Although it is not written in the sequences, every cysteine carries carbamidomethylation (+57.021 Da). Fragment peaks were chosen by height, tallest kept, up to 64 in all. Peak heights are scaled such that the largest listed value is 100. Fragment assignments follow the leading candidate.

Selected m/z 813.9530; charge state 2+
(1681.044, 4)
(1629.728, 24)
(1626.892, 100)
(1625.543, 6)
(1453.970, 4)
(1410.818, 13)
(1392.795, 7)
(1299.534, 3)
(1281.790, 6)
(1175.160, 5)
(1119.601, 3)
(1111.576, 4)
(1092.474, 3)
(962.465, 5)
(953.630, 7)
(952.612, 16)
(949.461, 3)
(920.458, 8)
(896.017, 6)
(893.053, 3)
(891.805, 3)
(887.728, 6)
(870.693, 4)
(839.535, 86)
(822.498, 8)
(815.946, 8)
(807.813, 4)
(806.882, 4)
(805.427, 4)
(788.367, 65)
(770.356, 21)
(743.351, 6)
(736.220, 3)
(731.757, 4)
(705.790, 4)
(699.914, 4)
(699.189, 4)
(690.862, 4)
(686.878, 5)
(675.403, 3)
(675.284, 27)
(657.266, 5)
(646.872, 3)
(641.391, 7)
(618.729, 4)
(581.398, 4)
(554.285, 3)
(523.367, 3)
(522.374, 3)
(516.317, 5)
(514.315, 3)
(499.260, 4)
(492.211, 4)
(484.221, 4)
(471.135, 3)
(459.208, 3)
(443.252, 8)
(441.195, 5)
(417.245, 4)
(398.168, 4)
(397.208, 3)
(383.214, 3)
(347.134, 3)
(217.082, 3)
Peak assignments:
217.082,b2
417.245,y4
441.195,int. EDK[+86.0368]-H2O
443.252,int. DK[+86.0368]I
459.208,int. EDK[+86.0368]
516.317,y5
641.391,y11²⁺
657.266,b5-H2O
675.284,b5
770.356,b6-H2O
788.367,b6
805.427,parent-NH3²⁺
822.498,y8-NH3
839.535,y8
952.612,y9
1111.576,b9
1281.790,y11
1392.795,y12-H2O
1410.818,y12
1626.892,parent
Top candidate: SEEDK[+86.0368]IPLLVVGNK
Estimated confidence: 40%
Alternative assignments: anything else (60%)
Precursor neutral mass: 1625.891 Da

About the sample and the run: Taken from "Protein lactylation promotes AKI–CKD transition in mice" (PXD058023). The biological material was derived from Mus musculus. Experimental condition: material: kidney. Proteolytic enzyme: trypsin. Spectra were acquired on timsTOF Pro. Processing: isotope clusters collapsed and converted to charge 1; other peaks left as measured.